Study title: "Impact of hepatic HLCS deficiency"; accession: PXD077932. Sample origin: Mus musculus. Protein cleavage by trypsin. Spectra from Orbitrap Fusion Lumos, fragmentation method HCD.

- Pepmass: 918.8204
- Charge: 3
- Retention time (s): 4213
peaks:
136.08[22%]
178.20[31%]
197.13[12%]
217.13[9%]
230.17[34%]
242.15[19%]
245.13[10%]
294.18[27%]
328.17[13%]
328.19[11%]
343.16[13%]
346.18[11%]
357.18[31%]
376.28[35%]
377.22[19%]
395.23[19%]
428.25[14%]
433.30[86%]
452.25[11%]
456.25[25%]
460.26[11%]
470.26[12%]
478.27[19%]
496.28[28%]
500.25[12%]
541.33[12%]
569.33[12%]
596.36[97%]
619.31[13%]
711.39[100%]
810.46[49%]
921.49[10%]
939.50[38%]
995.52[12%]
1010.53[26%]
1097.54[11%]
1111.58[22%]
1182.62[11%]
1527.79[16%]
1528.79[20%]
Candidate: VDIAGIYPPVTTPFTATAEVDYGK(+229.16) (near certain)
Modifications: a TMT 6/10/11-plex tag on K24
Elemental formula: C125[13C]4H197N26[15N]O39
Calculated mass: 2753.4367 Da
Mass error: +1.0 ppm
Explained intensity: 83%
Protein: 4-hydroxy-2-oxoglutarate aldolase, mitochondrial (Hoga1, Q9DCU9)
Protein positions: 27-50
Precursor neutral mass: 2753.439 Da
Order not fixed by the main ion series: V1-I3, A4-G5, Y7-T12, P13-T15
Ions assigned:
  136.08 imm. Y
  197.13 internal PV
  217.13 internal PF-CO
  230.17 whole tag
  242.15 internal IAG
  245.13 internal PF
  294.18 internal PPV
  328.17 internal TPF-H2O
  328.19 b3
  346.18 internal TPF
  357.18 internal DIAG
  376.28 y1
  395.23 internal PPVT
  428.25 a5
  433.30 y2
  456.25 b5
  496.28 internal PPVTT
  541.33 a6
  569.33 b6
  596.36 y3
  711.39 y4
  810.46 y5
  921.49 y6-H2O
  939.50 y6
  1010.53 y7
  1111.58 y8
  1182.62 y9
  1527.79 y12
  1528.79 y12 isotope